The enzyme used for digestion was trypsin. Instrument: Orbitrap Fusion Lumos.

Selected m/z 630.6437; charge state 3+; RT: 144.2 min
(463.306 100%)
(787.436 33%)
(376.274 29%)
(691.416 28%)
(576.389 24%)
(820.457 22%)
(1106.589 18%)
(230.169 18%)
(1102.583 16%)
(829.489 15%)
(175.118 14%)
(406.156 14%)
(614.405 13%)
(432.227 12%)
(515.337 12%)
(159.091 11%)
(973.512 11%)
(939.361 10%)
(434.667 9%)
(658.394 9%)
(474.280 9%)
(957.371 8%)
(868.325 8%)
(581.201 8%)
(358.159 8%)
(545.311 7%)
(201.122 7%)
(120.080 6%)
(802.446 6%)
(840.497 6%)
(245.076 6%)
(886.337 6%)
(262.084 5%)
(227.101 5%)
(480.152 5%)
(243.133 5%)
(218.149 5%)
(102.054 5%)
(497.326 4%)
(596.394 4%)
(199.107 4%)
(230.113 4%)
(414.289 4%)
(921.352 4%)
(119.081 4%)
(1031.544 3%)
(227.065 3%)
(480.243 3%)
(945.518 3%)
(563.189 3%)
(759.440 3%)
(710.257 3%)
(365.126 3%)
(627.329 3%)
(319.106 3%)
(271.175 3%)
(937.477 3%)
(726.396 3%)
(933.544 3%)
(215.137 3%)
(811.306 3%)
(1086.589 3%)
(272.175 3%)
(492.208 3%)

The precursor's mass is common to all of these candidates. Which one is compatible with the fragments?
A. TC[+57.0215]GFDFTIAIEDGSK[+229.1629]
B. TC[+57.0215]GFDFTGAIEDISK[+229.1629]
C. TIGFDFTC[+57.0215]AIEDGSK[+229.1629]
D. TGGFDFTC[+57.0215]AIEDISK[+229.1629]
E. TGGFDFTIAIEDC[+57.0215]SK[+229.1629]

It's B: TC[+57.0215]GFDFTGAIEDISK[+229.1629]. For the b and y ions, the match counts are 5 for A, 11 for B, 3 for C, 8 for D and 2 for E.

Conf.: firm, 99%
What each peak is:
* 102.054 = Imm-E
* 120.080 = Imm-F
* 201.122 = int IS
* 215.137 = int IE-CO
* 227.065 = int ED-H2O
* 230.113 = int TGA
* 230.169 = cleaved tag
* 243.133 = int IE
* 245.076 = int ED
* 262.084 = b2
* 319.106 = b3
* 358.159 = int IED
* 365.126 = int C[+57.0215]GF
* 376.274 = y1
* 463.306 = y2
* 480.152 = int C[+57.0215]GFD
* 563.189 = b5-H2O
* 576.389 = y3
* 581.201 = b5
* 691.416 = y4
* 710.257 = b6-H2O
* 802.446 = y5-H2O
* 811.306 = b7-H2O
* 820.457 = y5
* 868.325 = b8-H2O
* 886.337 = b8
* 933.544 = y6
* 939.361 = b9-H2O
* 957.371 = b9